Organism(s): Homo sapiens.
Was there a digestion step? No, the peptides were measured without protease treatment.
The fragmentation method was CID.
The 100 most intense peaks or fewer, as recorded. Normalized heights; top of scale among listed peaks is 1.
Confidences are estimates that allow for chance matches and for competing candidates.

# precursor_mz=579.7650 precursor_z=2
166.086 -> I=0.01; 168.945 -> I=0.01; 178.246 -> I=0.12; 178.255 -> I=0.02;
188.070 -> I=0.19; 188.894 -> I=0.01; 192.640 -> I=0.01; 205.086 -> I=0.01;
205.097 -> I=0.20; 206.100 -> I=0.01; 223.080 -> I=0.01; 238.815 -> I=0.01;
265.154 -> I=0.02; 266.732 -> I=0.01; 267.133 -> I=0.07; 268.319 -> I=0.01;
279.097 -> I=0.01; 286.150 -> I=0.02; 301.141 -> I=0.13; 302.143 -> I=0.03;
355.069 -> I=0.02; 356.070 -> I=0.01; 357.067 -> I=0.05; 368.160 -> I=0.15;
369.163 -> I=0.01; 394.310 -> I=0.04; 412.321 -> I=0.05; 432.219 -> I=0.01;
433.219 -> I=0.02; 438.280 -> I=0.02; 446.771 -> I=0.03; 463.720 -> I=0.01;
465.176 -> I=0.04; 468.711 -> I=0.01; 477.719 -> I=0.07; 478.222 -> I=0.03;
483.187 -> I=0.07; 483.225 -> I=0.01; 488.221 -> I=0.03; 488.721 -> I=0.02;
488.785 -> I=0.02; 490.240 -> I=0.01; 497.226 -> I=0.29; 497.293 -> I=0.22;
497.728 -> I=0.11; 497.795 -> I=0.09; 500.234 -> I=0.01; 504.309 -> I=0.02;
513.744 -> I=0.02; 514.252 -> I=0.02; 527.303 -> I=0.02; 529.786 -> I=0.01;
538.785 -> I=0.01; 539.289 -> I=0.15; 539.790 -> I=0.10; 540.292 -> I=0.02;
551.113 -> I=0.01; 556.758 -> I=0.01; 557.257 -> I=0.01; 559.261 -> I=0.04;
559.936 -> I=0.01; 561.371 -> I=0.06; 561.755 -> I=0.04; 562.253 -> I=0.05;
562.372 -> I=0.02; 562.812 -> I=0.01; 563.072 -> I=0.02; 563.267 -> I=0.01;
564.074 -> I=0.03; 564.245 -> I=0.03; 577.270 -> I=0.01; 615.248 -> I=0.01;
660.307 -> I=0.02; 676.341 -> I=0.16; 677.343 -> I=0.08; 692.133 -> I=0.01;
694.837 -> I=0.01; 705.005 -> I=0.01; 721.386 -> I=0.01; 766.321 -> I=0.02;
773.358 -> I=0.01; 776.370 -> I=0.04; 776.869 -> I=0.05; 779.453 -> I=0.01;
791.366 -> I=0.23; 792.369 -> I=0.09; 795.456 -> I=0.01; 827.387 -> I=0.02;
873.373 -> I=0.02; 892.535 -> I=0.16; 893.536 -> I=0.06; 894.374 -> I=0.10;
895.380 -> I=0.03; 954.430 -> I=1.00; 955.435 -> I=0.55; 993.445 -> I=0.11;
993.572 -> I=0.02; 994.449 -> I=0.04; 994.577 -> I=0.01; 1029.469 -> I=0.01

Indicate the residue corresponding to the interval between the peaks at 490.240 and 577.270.
The peaks are 87.030 apart, matching serine (S) with residue mass 87.032.

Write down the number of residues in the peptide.
It contains 9 residues.

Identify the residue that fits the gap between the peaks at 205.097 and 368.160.
They sit 163.063 apart, and that matches tyrosine (Y) (residue mass 163.063).

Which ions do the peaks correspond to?
205.097 [y1], 368.160 [y2], 483.187 [y3], 873.373 [y7], 286.150 [b2], 433.219 [b3], 490.240 [b4], 577.270 [b5], 676.341 [b6], 791.366 [b7], 954.430 [b8], 477.719 [b8^2], 465.176 [y3-H2O], 564.245 [y4-H2O], 559.261 [b5-H2O], 773.358 [b7-H2O], 468.711 [b8-H2O^2], 279.097 [internal DY], 206.100 [y1 isotope], 369.163 [y2 isotope], 478.222 [b8^2 isotope], 677.343 [b6 isotope], 792.369 [b7 isotope], 955.435 [b8 isotope]

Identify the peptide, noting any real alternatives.
REFGSVDYW
How sure: confident
Could also be: none
Looks chimeric with: RPAIVQNITF/2 at m/z 579.84, with 166.086 [y1], 267.133 [y2], 438.280 [b4], 721.386 [y6], 779.453 [b7], 892.535 [b8]